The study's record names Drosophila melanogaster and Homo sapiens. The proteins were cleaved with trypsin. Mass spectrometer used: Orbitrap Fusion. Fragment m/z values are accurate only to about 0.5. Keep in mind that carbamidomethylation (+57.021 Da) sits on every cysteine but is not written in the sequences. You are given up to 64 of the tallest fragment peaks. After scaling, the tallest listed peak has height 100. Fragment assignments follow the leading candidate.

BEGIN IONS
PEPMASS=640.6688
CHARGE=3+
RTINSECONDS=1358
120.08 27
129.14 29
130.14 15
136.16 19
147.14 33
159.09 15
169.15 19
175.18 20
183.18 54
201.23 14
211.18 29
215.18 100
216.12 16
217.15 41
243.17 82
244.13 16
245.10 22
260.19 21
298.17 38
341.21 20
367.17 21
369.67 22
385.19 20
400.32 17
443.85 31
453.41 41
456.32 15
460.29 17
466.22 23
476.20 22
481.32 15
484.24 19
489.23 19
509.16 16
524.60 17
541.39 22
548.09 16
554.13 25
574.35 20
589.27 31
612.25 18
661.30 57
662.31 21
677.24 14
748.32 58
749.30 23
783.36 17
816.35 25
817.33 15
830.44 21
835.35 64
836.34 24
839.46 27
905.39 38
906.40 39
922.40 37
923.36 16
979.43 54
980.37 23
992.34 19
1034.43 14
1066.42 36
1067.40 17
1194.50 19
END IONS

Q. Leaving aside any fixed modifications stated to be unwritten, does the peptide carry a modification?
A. Nope.

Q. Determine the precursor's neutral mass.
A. Applying (m/z − 1.00728) × 3 yields 1918.985 Da.

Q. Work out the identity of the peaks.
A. 215.18: a2+ | 243.17: b2+ | 835.35: y8+ | 748.32: y7+ | 661.30: y6+ | 979.43: y10+ | 905.39: y9-NH3+ | 922.40: y9+ | 1066.42: y11+ | 147.14: y1+ | 839.46: y18++ | 749.30: y7+ isotope | 980.37: y10+ isotope | 260.19: y2+ | 662.31: y6+ isotope | 574.35: y5+ | 1194.50: y13+ | 783.36: b8+ | 460.29: y4+ | 1067.40: y11+ isotope | 923.36: y9+ isotope | 481.32: y10-H2O++

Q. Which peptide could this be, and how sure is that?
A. {"LEPISSVGASGSSSSNSLLK": "high, 99%"}

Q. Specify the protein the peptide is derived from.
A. Protein asunder (Asun, Q9VEX5, Drosophila melanogaster), residues 595 to 614.